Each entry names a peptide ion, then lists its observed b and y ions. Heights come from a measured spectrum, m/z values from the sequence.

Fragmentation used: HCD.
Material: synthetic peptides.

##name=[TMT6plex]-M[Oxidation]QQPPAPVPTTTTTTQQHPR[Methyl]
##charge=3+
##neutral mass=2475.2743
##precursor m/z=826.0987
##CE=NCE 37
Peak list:
189.135	170 (y1+)
286.187	280 (y2+)
377.206	40 (b1+)
423.246	90 (y3+)
491.757	50 (y8++)
505.264	160 (b2+)
551.305	70 (y4+)
592.805	40 (y10++)
633.323	999 (b3+)
679.363	90 (y5+)
691.855	200 (y12++)
730.376	60 (b4+)
780.411	140 (y6+)
881.459	220 (y7+)
898.465	579 (b6+)
982.506	280 (y8+)
1083.554	210 (y9+)
1094.587	300 (b8+)
1184.602	200 (y10+)
1285.650	120 (y11+)
1382.702	589 (y12+)
1578.823	90 (y14+)

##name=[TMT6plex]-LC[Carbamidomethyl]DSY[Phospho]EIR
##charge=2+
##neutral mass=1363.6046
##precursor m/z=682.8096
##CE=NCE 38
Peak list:
175.119	999 (y1+)
288.203	919 (y2+)
343.254	370 (b1+)
417.246	40 (y3+)
503.285	130 (b2+)
618.312	669 (b3+)
660.275	50 (y4+)
705.344	240 (b4+)
747.307	549 (y5+)
862.334	90 (y6+)
948.374	150 (b5+)
1022.365	170 (y7+)
1077.416	440 (b6+)
1190.500	150 (b7+)

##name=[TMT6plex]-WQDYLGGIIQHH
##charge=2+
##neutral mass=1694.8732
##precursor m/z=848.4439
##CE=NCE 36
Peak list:
156.077	999 (y1+)
293.136	230 (y2+)
416.250	200 (b1+)
421.194	60 (y3+)
534.278	50 (y4+)
544.308	140 (b2+)
659.335	659 (b3+)
704.384	20 (y6+)
761.405	40 (y7+)
770.909	30 (b11++)
822.398	440 (b4+)
935.482	310 (b5+)
992.504	150 (b6+)
1037.553	20 (y9+)
1049.525	849 (b7+)
1162.609	599 (b8+)
1275.693	270 (b9+)
1403.752	170 (b10+)
1540.811	20 (b11+)

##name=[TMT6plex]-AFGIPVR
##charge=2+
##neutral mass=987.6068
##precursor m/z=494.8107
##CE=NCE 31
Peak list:
175.119	739 (y1+)
301.207	170 (b1+)
371.240	80 (y3+)
448.276	90 (b2+)
484.324	20 (y4+)
505.297	310 (b3+)
541.346	100 (y5+)
618.381	999 (b4+)
688.414	220 (y6+)
715.434	70 (b5+)
814.502	340 (b6+)

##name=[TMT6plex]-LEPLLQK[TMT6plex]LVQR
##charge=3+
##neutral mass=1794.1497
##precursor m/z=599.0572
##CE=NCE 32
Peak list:
175.119	370 (y1+)
303.178	60 (y2+)
343.254	180 (b1+)
402.246	40 (y3+)
436.798	30 (y5++)
472.297	490 (b2+)
500.827	60 (y6++)
515.330	50 (y4+)
557.369	70 (y7++)
569.350	40 (b3+)
640.921	350 (b7++)
662.437	999 (y9++)
682.434	240 (b4+)
697.463	360 (b8++)
726.959	370 (y10++)
746.997	450 (b9++)
795.518	90 (b5+)
811.026	649 (b10++)
872.588	30 (y5+)
923.576	20 (b6+)
1000.646	50 (y6+)

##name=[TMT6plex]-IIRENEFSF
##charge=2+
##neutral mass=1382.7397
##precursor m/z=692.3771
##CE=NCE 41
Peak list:
166.086	699 (y1+)
253.118	579 (y2+)
343.254	999 (b1+)
371.245	120 (b4++)
400.187	40 (y3+)
428.266	250 (b5++)
456.338	909 (b2+)
492.787	829 (b6++)
529.229	20 (y4+)
566.322	210 (b7++)
609.838	180 (b8++)
612.439	50 (b3+)
741.482	80 (b4+)
855.525	100 (b5+)
928.416	90 (y7+)
984.568	250 (b6+)
1041.500	180 (y8+)
1131.636	30 (b7+)

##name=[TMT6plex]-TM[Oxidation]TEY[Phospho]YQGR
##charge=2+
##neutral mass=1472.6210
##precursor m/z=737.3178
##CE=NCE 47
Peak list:
175.119	999 (y1+)
232.140	599 (y2+)
331.218	529 (b1+)
360.199	250 (y3+)
478.253	100 (b2+)
523.262	230 (y4+)
579.301	70 (b3+)
708.344	120 (b4+)
766.292	210 (y5+)
895.335	310 (y6+)
951.373	40 (b5+)
996.382	90 (y7+)

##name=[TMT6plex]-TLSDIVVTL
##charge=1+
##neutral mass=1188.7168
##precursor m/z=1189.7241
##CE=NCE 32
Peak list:
331.218	120 (b1+)
444.302	130 (b2+)
531.334	80 (b3+)
646.361	999 (b4+)
759.445	659 (b5+)
858.513	789 (b6+)
957.582	370 (b7+)
1058.630	110 (b8+)

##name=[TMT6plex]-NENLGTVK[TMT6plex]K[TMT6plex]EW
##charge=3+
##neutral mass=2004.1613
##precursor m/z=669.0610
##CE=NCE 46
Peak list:
344.213	509 (b1+)
473.256	569 (b2+)
587.299	999 (b3+)
653.400	50 (y7++)
657.893	70 (b8++)
691.398	300 (y3+)
700.383	320 (b4+)
757.404	390 (b5+)
831.485	120 (y10++)
858.452	340 (b6+)
957.520	190 (b7+)
1048.656	70 (y4+)
1305.793	70 (y7+)

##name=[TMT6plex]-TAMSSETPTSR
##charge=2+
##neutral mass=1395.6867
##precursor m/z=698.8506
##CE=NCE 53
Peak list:
175.119	999 (y1+)
262.151	460 (y2+)
331.218	749 (b1+)
402.255	879 (b2+)
460.251	330 (y4+)
533.295	470 (b3+)
561.299	120 (y5+)
620.328	370 (b4+)
707.360	280 (b5+)
836.402	220 (b6+)